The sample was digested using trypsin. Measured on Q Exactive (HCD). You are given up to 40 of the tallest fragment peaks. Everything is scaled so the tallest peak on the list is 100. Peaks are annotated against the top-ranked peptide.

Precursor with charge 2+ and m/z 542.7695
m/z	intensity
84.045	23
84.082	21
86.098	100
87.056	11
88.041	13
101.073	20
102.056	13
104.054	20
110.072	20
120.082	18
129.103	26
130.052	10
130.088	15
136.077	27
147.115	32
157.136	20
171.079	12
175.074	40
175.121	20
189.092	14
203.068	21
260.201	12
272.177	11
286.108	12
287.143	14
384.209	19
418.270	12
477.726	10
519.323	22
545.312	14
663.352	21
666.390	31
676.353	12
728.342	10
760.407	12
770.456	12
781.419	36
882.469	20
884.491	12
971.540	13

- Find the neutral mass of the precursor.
  1083.524 Da, where the mass equals 2 times (m/z − 1.00728).

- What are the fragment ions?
  y1+ 147.115, y2+ 260.201, y4+ 418.270, y5+ 519.323, y6+ 666.390, y7+ 781.419, y8+ 882.469, b2+ 203.068, y1-H2O+ 129.103, y1-NH3+ 130.088, b3-H2O+ 286.108, a1+ 88.041, a2+ 175.074, K-NH3 immonium 84.082, L/I immonium 86.098, F immonium 120.082

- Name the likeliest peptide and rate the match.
  DSTDFTGTIK
How sure: very strong, 99%

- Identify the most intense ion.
  m/z 86.098 is L/I immonium: the immonium ion of leucine or isoleucine.

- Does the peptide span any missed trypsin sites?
  Count: 0.

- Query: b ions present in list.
  b2.

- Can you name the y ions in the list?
  y1, y2, y4, y5, y6, y7 and y8.